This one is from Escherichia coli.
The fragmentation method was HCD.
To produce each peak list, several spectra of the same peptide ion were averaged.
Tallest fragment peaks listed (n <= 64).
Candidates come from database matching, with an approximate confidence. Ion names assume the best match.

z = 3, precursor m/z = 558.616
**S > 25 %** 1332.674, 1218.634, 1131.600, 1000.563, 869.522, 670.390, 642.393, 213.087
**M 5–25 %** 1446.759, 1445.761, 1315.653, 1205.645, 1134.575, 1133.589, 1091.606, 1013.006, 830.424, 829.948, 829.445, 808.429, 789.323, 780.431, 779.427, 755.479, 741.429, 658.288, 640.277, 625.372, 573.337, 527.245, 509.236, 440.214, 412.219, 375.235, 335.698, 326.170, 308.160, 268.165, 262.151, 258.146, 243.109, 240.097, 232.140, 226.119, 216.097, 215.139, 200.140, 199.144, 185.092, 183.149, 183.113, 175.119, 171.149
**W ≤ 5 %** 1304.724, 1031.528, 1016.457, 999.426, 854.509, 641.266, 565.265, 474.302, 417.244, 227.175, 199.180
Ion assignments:
- 175.119: y1
- 262.151: y2
- 375.235: y3
- 474.302: y4
- 642.393: y6
- 755.479: y7
- 869.522: y8
- 213.087: b2
- 326.170: b3
- 440.214: b4
- 527.245: b5
- 658.288: b6
- 625.372: y6-NH3
- 308.160: b3-H2O
- 509.236: b5-H2O
- 640.277: b6-H2O
- 641.266: b6-NH3
- 185.092: a2
- 412.219: a4
- 268.165: int. PAV
Peptide call: DPLNSMM[+15.9949]NIPAVLSR [high]; or DPLNSM[+15.9949]MNIPAVLSR [very low]
The peaks do not settle the modification site.
Mods: oxidation on M7; Formula: C70H120N20O23S2; Theoretical neutral mass: 1672.8277 Da; Bond coverage: 12 of 14; Taxon: Escherichia coli; Order not shown by the fragments: D1-P2, P10-A11